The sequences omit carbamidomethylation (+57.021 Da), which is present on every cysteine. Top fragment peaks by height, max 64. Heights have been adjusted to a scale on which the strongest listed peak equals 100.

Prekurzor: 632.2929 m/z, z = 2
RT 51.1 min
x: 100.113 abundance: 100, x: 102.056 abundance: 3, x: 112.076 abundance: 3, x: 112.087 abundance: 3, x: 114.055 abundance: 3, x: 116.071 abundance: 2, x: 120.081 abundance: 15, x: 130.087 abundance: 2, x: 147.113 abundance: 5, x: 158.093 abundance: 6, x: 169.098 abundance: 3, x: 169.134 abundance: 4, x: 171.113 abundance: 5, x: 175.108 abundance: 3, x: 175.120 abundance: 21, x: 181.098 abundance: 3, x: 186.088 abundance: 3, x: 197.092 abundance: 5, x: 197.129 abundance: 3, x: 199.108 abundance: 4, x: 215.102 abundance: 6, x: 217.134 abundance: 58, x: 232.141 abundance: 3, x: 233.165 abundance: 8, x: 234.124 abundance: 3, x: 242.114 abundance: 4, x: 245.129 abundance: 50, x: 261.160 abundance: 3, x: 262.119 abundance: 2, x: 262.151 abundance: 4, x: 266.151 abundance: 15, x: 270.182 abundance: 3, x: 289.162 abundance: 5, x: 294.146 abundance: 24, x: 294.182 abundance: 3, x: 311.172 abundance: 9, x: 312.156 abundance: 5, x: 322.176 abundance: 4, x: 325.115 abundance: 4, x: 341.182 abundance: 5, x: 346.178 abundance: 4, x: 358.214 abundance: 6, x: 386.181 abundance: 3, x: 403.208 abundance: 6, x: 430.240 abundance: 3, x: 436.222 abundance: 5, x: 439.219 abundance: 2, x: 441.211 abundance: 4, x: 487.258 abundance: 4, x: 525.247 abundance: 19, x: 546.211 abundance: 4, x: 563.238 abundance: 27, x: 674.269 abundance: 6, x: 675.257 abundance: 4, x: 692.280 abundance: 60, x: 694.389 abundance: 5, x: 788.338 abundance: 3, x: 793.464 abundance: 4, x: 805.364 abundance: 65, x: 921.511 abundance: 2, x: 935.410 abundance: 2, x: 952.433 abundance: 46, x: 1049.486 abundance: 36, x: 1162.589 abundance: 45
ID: (ac)-ATPFIECNGGR
Confidence in the match: 99%
Runners-up: none in contention
Modifications: acetylation on the N-terminus | Chemical formula: C53H82N16O18S | Calculated mass: 1262.5714 Da | Precursor mass error: -0.1 ppm | Share of listed intensity explained: 68% | Cleavages seen: 10 of 10 | Observed mass: 1262.571 Da
Fragment assignments:
| m/z | ion |
|---|---|
| 102.056 | imm. E |
| 112.087 | imm. R-NH3 |
| 114.055 | b1 |
| 120.081 | imm. F |
| 158.093 | y1-NH3 |
| 171.113 | internal TP-CO |
| 175.120 | y1 |
| 181.098 | internal TP-H2O |
| 197.092 | b2-H2O |
| 199.108 | internal TP |
| 215.102 | b2 |
| 217.134 | internal PF-CO |
| 232.141 | y2 |
| 233.165 | internal FI-CO |
| 245.129 | internal PF |
| 261.160 | internal FI |
| 289.162 | y3 |
| 294.146 | b3-H2O |
| 312.156 | b3 |
| 346.178 | internal TPF |
| 358.214 | internal PFI |
| 386.181 | y4-NH3 |
| 403.208 | y4 |
| 441.211 | b4-H2O |
| 487.258 | internal PFIE |
| 525.247 | y9(2+) |
| 546.211 | y5-NH3 |
| 563.238 | y5 |
| 674.269 | y6-H2O |
| 675.257 | y6-NH3 |
| 692.280 | y6 |
| 788.338 | y7-NH3 |
| 805.364 | y7 |
| 935.410 | y8-NH3 |
| 952.433 | y8 |
| 1049.486 | y9 |

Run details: organism=Homo sapiens. Recorded for this sample: run type: fraction series; material: post-mortem brain tissue; clinical group: dementia; fraction: ERLIC fraction 08. Enzyme: trypsin. Dissociation method: HCD.